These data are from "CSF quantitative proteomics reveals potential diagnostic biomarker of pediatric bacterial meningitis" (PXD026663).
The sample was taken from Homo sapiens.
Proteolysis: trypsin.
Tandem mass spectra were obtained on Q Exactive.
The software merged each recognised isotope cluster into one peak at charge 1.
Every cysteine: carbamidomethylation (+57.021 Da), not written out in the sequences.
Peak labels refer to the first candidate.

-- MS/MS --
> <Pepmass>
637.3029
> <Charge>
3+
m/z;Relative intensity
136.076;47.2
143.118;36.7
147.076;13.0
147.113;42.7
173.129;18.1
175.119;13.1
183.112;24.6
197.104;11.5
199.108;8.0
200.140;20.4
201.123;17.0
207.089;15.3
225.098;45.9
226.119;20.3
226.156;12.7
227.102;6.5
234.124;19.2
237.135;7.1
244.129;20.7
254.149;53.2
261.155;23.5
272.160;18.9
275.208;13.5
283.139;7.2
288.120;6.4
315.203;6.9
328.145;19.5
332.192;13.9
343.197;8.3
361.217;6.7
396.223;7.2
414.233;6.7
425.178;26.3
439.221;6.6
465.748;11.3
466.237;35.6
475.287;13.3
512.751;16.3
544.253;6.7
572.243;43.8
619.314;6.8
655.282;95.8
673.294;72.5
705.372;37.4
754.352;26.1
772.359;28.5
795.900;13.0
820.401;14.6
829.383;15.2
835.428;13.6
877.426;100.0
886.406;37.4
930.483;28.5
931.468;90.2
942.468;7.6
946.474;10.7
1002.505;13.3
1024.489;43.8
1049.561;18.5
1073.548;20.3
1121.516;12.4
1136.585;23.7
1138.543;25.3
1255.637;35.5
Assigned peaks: 147.11 -> y1, 173.13 -> int(TV-CO), 183.11 -> int(TV-H2O), 197.10 -> a2, 200.14 -> int(AK), 201.12 -> int(TV), 207.09 -> b2-H2O, 225.10 -> b2, 275.21 -> y2, 288.12 -> int(SEA), 328.15 -> b6-H2O^2+, 425.18 -> b4, 439.22 -> y8^2+, 475.29 -> y4, 512.75 -> y9^2+, 544.25 -> a5, 572.24 -> b5, 655.28 -> b6-H2O, 673.29 -> b6, 705.37 -> y6, 754.35 -> b7-H2O, 772.36 -> b7, 820.40 -> y7, 877.43 -> y8, 886.41 -> b8, 1024.49 -> y9, 1121.52 -> y10-NH3, 1138.54 -> y10
First choice: HSEAFTVNFGDTEEAKK (0.99)
PTMs: none | Molecular formula: C83H124N22O30 | Matched intensity: 55% | Source protein: Alpha-1-antitrypsin (SERPINA1, P01009) | Residues: 163-179 | Species: Homo sapiens | Measured neutral mass: 1908.887 Da